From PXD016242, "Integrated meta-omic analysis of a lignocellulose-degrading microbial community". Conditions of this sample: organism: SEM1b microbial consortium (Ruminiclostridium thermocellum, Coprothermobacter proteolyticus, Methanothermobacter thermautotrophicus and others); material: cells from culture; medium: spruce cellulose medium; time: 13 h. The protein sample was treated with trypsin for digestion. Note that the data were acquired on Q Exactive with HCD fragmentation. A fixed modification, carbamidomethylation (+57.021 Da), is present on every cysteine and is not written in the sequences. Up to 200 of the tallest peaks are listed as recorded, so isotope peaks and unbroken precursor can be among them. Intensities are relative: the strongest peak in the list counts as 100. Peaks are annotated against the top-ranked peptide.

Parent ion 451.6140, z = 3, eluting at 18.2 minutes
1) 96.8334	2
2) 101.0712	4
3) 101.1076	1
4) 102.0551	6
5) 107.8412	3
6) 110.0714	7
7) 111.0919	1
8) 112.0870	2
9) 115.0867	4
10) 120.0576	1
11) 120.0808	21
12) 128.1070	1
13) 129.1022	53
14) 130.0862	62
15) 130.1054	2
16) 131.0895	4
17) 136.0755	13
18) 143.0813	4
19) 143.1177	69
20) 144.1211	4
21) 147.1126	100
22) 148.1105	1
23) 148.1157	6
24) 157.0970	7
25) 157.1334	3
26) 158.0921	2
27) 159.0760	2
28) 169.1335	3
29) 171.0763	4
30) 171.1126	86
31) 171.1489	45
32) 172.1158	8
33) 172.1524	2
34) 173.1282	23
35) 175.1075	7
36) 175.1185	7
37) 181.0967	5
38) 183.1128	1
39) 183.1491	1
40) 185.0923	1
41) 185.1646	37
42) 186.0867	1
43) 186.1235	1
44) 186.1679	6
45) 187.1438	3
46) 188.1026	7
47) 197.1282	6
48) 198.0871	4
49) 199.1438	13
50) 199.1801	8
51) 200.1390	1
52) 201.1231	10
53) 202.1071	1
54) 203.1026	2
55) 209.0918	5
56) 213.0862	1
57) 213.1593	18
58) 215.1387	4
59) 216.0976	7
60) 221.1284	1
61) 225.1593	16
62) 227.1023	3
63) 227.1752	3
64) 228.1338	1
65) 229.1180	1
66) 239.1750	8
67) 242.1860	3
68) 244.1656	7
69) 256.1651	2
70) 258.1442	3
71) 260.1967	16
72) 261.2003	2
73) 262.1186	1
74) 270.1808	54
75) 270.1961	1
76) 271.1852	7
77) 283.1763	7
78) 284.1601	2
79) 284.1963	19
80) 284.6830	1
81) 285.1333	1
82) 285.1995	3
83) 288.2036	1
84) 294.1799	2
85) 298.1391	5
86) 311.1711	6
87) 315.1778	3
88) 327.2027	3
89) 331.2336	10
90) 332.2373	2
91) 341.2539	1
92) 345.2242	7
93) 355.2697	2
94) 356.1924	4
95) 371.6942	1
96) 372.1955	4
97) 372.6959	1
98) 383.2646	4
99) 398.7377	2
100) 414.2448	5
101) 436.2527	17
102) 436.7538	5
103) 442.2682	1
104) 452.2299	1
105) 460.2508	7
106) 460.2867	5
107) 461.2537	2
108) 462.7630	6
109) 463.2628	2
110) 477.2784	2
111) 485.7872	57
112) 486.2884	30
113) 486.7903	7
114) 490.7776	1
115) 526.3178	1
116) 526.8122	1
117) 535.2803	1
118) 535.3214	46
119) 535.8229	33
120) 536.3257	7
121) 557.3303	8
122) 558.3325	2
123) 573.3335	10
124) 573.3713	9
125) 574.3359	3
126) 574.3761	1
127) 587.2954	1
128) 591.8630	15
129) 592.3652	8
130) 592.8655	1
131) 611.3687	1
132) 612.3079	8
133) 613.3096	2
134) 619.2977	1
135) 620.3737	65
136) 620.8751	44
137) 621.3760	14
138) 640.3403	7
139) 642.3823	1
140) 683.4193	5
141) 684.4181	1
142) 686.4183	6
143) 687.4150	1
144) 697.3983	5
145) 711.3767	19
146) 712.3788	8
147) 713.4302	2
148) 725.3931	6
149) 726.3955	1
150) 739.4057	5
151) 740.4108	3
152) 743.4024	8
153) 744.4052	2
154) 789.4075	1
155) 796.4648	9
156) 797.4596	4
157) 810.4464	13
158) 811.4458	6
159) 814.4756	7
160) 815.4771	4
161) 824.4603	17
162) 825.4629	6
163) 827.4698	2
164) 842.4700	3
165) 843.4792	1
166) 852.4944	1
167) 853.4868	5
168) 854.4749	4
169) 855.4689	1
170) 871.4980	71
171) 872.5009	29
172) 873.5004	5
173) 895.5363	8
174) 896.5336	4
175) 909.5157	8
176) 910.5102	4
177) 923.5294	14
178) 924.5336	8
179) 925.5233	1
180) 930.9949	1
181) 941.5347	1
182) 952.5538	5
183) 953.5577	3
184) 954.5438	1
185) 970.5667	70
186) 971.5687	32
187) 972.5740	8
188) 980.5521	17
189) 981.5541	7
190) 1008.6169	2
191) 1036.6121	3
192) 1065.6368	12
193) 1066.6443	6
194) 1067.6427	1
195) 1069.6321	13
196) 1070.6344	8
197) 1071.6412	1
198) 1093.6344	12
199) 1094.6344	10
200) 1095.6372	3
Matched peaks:
* 147.1126 = y1 +K
* 260.1967 = y2 +I
* 331.2336 = y3 +A
* 557.3303 = y5 +PE
* 713.4302 = y6 +R
* 814.4756 = y7 +T
* 871.4980 = y8 +G
* 436.2527 = y8(2+)
* 970.5667 = y9 +V
* 485.7872 = y9(2+)
* 1069.6321 = y10 +V
* 535.3214 = y10(2+)
* 591.8630 = y11(2+) +L
* 620.3737 = y12(2+) +G
* 171.1126 = b2 +IG
* 284.1963 = b3 +L
* 383.2646 = b4 +V
* 1093.6344 = b11
* 129.1022 = y1-H2O
* 130.0862 = y1-NH3
* 242.1860 = y2-H2O
* 442.2682 = y4-H2O
* 796.4648 = y7-H2O
* 398.7377 = y7-H2O(2+)
* 853.4868 = y8-H2O
* 854.4749 = y8-NH3
* 952.5538 = y9-H2O
* 477.2784 = y9-NH3(2+)
* 526.3178 = y10-H2O(2+)
* 526.8122 = y10-NH3(2+)
* 611.3687 = y12-H2O(2+)
* 143.1177 = a2
* 355.2697 = a4
* 1065.6368 = a11
* 157.0970 = internal VG
* 159.0760 = internal GT
* 171.1489 = internal VV-CO
* 185.1646 = internal LV-CO
* 199.1438 = internal VV
* 209.0918 = internal PE-H2O
* 213.1593 = internal LV
* 227.1023 = internal PE
* 256.1651 = internal VVG
* 258.1442 = internal VGT
* 270.1808 = internal GLV
* 298.1391 = internal PEA
* 315.1778 = internal GTR
* 414.2448 = internal VGTR
* 101.1076 = immonium K
* 102.0551 = immonium E
* 112.0870 = immonium R-NH3
* 130.1054 = y1-H2O iso1
* 131.0895 = y1-NH3 iso1
* 144.1211 = a2 iso1
* 148.1157 = y1 iso1
* 172.1158 = b2 iso1
* 172.1524 = internal VV-CO iso1
* 186.1679 = internal LV-CO iso1
* 261.2003 = y2 iso1
* 271.1852 = internal GLV iso1
* 285.1995 = b3 iso1
* 332.2373 = y3 iso1
* 436.7538 = y8(2+) iso1
* 486.2884 = y9(2+) iso1
* 486.7903 = y9(2+) iso2
* 535.8229 = y10(2+) iso1
* 536.3257 = y10(2+) iso2
* 558.3325 = y5 iso1
* 592.3652 = y11(2+) iso1
* 592.8655 = y11(2+) iso2
* 620.8751 = y12(2+) iso1
* 621.3760 = y12(2+) iso2
* 815.4771 = y7 iso1
* 872.5009 = y8 iso1
* 873.5004 = y8 iso2
* 953.5577 = y9-H2O iso1
* 971.5687 = y9 iso1
* 972.5740 = y9 iso2
* 1066.6443 = a11 iso1
* 1067.6427 = a11 iso2
* 1070.6344 = y10 iso1
* 1071.6412 = y10 iso2
* 1094.6344 = b11 iso1
* 1095.6372 = b11 iso2
Peptide matches:
* IGLVVGTRPEAIK | high, 99%
Elemental formula: C61H109N17O17; Taxon: Coprothermobacter proteolyticus; Measured neutral mass: 1351.820 Da; Residues whose order the peaks leave open: P9-E10